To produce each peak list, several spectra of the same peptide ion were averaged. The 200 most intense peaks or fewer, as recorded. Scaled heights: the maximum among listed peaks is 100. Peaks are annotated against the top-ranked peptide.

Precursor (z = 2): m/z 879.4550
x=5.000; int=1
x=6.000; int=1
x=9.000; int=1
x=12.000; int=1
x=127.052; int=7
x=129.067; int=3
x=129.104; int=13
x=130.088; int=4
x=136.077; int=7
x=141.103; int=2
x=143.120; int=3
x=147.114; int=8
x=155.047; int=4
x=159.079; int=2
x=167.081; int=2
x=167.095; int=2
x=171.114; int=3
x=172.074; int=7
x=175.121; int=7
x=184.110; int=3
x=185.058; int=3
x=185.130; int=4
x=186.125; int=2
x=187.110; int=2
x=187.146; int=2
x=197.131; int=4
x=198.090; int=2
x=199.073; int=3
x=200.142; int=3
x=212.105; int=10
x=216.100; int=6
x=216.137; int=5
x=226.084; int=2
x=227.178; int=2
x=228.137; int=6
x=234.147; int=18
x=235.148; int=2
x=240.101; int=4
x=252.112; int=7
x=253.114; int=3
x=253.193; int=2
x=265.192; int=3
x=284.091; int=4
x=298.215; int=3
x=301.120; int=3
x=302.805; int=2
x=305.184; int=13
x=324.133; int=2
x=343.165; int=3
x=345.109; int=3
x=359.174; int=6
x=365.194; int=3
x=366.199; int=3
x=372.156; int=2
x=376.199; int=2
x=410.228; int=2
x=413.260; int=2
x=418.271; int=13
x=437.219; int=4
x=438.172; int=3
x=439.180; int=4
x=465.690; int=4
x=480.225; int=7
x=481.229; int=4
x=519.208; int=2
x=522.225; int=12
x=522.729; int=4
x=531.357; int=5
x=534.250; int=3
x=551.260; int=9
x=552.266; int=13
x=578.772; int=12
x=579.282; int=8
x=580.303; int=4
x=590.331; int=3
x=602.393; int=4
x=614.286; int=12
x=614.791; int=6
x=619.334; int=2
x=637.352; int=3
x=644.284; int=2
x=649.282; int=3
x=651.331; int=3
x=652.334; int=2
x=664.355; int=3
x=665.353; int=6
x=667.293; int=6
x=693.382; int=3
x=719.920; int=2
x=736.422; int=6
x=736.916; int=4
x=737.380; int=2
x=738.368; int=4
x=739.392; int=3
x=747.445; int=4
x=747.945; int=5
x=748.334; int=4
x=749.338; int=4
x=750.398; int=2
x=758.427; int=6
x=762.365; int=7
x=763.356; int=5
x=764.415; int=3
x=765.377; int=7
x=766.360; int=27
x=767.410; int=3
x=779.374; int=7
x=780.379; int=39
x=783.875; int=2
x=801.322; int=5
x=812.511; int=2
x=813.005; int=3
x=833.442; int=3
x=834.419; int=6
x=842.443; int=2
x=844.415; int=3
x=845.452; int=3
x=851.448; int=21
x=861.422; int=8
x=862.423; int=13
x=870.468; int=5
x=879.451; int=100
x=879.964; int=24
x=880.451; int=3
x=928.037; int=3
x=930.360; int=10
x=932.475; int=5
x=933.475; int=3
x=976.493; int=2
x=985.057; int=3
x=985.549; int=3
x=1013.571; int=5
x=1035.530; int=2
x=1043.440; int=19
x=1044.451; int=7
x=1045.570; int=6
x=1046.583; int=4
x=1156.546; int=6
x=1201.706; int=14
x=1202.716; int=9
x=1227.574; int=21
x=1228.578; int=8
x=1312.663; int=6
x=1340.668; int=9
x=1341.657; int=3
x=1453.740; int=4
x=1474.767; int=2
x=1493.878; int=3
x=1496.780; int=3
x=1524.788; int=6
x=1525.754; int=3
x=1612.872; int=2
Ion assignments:
147.114 → y1
234.147 → y2
305.184 → y3
418.271 → y4
531.357 → y5
602.393 → y6
736.422 → y14^2
172.074 → b1
801.322 → b7
930.360 → b8
465.690 → b8^2
1043.440 → b9
522.225 → b9^2
1156.546 → b10
578.772 → b10^2
1227.574 → b11
614.286 → b11^2
1340.668 → b12
1453.740 → b13
1524.788 → b14
129.104 → y1-18
130.088 → y1-17
216.137 → y2-18
1312.663 → a12
1496.780 → a14
870.468 → p-18^2
298.215 → LLA internal
235.148 → y2+i
522.729 → b9^2+i
579.282 → b10^2+i
614.791 → b11^2+i
736.916 → y14^2+i
1044.451 → b9+i
1228.578 → b11+i
1341.657 → b12+i
Ranking:
1. [+57.0215]-NDGRDADELLAILASK - 0.75
2. ND[+57.0215]GRDADELLAILASK - 0.15
Protein: Trehalose-6-phosphate hydrolase (treC, P28904) | Species: Escherichia coli

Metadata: Taxon: Escherichia coli. Method used for fragmentation: HCD.